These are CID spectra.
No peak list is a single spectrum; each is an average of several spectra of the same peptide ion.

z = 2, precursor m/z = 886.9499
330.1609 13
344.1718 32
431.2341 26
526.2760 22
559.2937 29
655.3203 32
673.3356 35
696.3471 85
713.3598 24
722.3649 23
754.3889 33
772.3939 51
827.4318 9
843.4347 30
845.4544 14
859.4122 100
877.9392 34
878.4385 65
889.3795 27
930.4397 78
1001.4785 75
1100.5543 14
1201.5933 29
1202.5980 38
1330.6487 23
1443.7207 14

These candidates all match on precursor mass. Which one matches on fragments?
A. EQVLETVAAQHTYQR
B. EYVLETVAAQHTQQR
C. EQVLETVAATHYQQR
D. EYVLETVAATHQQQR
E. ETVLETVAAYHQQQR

E.

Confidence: confident
Fragment assignments: y3+ = 431.23, y4+ = 559.29, y5+ = 696.35, y6+ = 859.41, y7+ = 930.44, y8+ = 1001.48, y9+ = 1100.55, y10+ = 1201.59, y11+ = 1330.65, y12+ = 1443.72, y12++ = 722.36, b3+ = 330.16, b6+ = 673.34, b7+ = 772.39, b8+ = 843.43, y12-H2O++ = 713.36, b6-H2O+ = 655.32, b7-H2O+ = 754.39, parent-H2O++ = 877.94, parent-NH3++ = 878.44, y10+ 13C = 1202.60